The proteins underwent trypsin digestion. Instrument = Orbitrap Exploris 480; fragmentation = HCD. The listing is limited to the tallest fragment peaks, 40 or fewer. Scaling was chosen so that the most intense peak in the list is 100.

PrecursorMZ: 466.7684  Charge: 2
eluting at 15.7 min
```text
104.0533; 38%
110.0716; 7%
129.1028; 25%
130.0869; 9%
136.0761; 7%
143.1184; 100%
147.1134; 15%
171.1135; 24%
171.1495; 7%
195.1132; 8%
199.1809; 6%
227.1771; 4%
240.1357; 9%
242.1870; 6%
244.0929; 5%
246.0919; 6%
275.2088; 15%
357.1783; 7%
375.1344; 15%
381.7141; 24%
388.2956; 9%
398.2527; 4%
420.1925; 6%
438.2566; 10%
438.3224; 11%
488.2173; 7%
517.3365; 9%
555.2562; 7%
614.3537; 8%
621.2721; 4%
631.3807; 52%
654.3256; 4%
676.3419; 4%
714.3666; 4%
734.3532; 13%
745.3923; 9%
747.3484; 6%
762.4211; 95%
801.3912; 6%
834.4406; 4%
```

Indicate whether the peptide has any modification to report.
No, there is none to report.

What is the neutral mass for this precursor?
Using (m/z − 1.00728) × 2, the mass is 931.522 Da.

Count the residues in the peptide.
8 residues.

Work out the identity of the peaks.
y1 +K = 147.1134, y2 +K = 275.2088, y3 +L = 388.2956, y4 +E = 517.3365, y5 +N = 631.3807, y6 +M = 762.4211, y6++ = 381.7141, y7++ +L = 438.2566, b2 +GL = 171.1135, y1-H2O = 129.1028, y1-NH3 = 130.0869, y5-NH3 = 614.3537, y6-NH3 = 745.3923, a2 = 143.1184, int. LK = 242.1870, int. NE = 244.0929, int. MN = 246.0919, int. NEL = 357.1783, int. MNE = 375.1344, int. LMNE = 488.2173, imm M = 104.0533

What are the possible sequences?
GLMNELKK, probability 99%

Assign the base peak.
The peak at m/z 143.1184 is the ion a2, which here means the first 2 residues (GL), charge 1+, minus CO.